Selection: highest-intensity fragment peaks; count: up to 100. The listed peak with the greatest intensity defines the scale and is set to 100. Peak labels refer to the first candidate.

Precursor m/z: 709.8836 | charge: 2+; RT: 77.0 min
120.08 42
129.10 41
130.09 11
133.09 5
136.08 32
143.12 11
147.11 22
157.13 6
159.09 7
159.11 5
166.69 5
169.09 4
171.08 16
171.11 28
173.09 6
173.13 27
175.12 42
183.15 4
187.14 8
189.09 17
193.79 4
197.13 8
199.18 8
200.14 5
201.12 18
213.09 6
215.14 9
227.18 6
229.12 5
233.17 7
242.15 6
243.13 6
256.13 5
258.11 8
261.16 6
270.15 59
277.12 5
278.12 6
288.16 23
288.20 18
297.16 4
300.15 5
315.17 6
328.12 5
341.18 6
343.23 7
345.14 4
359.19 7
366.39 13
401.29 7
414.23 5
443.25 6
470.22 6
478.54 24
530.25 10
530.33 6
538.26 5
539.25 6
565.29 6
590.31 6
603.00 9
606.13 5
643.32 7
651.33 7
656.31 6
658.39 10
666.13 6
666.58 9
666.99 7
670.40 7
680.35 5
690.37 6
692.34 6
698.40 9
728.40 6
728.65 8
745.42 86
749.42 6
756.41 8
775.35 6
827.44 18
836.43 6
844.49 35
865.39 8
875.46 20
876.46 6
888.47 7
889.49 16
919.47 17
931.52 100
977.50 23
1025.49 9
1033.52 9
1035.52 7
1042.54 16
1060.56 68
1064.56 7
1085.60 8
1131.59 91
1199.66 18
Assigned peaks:
  175.12 y1
  288.20 y2
  401.29 y3
  530.33 y4
  658.39 y5
  745.42 y6
  844.49 y7
  931.52 y8
  1060.56 y9
  1131.59 y10
  189.09 b2
  288.16 b3
  359.19 b4
  728.40 y6-17
  414.23 y7-17^2
  1042.54 y9-18
  171.08 b2-18
  270.15 b3-18
  341.18 b4-18
  143.12 internal-VA-28
  171.11 internal-VA
  173.13 internal-TV-28
  199.18 internal-IL-28
  201.12 internal-TV
  215.14 internal-Q(deam)I-28
  227.18 internal-IL
  243.13 internal-Q(deam)I
  258.11 internal-QQ(deam)
  297.16 internal-VSQ-18
  300.15 internal-VAE
  315.17 internal-VSQ
ID: STVAESVSQQ(deam)ILR (90%) or STVAESVSQ(deam)QILR (5%)
PTMs: deamidation on Q10
Chemical formula: C59H103N17O23
Error: +8.0 ppm
Explained intensity: 54%
From protein: Active regulator of SIRT1 (RPS19BP1, Q86WX3)
Location: 84-96
Organism: Homo sapiens
Order taken from the database: S1-T2

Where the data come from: The sample originates from Homo sapiens. Sample details: run type: fraction series; strain: HEK293; material: cells; dose: 25 µg peptide; fraction: 03. Protein cleavage by trypsin. Precursors were fragmented using HCD.